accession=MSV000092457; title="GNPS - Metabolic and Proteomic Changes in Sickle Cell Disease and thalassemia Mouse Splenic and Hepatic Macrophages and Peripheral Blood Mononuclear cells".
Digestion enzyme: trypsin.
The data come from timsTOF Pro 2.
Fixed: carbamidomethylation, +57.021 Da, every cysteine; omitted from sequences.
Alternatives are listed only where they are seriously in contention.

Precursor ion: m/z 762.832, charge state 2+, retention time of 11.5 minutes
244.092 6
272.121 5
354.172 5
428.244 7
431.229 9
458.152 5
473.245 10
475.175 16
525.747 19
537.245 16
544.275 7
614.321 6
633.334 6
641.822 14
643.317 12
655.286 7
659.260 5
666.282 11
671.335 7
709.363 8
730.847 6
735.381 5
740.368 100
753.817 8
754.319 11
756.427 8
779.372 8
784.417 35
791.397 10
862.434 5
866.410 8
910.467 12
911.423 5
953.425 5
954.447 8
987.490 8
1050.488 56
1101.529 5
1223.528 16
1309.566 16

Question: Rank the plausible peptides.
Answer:
1) NTSGDPSSLESQM(ox)R, very strong, 99%

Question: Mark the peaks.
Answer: int. PSS = 272.12, b5-NH3+ = 458.15, y4-CH4SO+ = 473.25, b5+ = 475.18, y9++ = 525.75, y4+ = 537.25, y12++ = 655.29, b7+ = 659.26, y5+ = 666.28, parent-H2O++ = 753.82, parent-NH3++ = 754.32, y6+ = 779.37, y7+ = 866.41, y8+ = 953.43, y9+ = 1050.49, y12+ = 1309.57

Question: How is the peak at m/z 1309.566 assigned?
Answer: The ion at m/z 1309.566 is y12+, corresponding to the last 12 residues (SGDPSSLESQMR), charge 1+.

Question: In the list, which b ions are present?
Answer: b5 and b7.

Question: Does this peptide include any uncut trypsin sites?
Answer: None were missed.